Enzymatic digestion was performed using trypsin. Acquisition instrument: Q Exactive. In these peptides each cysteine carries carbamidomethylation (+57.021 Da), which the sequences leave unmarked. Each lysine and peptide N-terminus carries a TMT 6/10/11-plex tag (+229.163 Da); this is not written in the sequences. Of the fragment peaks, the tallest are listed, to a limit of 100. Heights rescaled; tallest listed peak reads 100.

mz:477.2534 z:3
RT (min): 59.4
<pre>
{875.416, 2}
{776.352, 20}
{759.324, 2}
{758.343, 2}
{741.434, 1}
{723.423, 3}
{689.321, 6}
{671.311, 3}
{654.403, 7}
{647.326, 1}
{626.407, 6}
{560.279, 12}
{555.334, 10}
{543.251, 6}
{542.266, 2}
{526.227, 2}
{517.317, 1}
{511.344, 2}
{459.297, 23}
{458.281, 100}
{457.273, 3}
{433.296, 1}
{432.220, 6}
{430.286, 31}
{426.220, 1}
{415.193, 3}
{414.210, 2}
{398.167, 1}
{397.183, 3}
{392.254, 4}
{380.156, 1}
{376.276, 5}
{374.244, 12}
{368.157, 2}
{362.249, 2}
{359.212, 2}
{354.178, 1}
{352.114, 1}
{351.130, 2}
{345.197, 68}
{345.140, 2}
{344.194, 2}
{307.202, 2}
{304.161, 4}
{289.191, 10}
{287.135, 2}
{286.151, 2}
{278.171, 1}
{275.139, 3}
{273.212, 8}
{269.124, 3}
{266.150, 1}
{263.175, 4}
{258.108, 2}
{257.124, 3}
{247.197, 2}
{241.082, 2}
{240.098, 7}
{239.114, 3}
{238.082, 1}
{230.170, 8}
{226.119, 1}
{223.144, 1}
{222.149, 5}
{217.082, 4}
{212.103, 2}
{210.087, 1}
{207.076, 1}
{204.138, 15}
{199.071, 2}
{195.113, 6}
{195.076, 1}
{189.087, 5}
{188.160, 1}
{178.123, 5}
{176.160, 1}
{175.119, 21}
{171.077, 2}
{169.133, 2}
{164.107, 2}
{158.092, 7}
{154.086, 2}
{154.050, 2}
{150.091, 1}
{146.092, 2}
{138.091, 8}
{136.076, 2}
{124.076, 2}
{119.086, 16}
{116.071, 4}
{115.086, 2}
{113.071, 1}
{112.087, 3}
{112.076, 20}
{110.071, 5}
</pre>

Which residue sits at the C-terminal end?
R, that is, arginine.

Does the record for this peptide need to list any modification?
No modifications to list.

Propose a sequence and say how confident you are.
DLPVSEQQER [high, 99%]

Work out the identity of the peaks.
| m/z | ion |
|---|---|
| 175.119 | y1 |
| 304.161 | y2 |
| 432.220 | y3 |
| 560.279 | y4 |
| 689.321 | y5 |
| 776.352 | y6 |
| 875.416 | y7 |
| 345.197 | b1 |
| 458.281 | b2 |
| 555.334 | b3 |
| 654.403 | b4 |
| 741.434 | b5 |
| 158.092 | y1-NH3 |
| 286.151 | y2-H2O |
| 287.135 | y2-NH3 |
| 414.210 | y3-H2O |
| 415.193 | y3-NH3 |
| 542.266 | y4-H2O |
| 543.251 | y4-NH3 |
| 671.311 | y5-H2O |
| 758.343 | y6-H2O |
| 759.324 | y6-NH3 |
| 723.423 | b5-H2O |
| 430.286 | a2 |
| 626.407 | a4 |
| 189.087 | internal-SE-CO |
| 199.071 | internal-SE-H2O |
| 217.082 | internal-SE |
| 240.098 | internal-EQ-H2O |
| 257.124 | internal-QQ |
| 258.108 | internal-EQ |
| 345.140 | internal-SEQ |
| 112.087 | R-NH3 immonium |
| 230.170 | tag ion |

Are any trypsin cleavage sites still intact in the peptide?
No site was missed.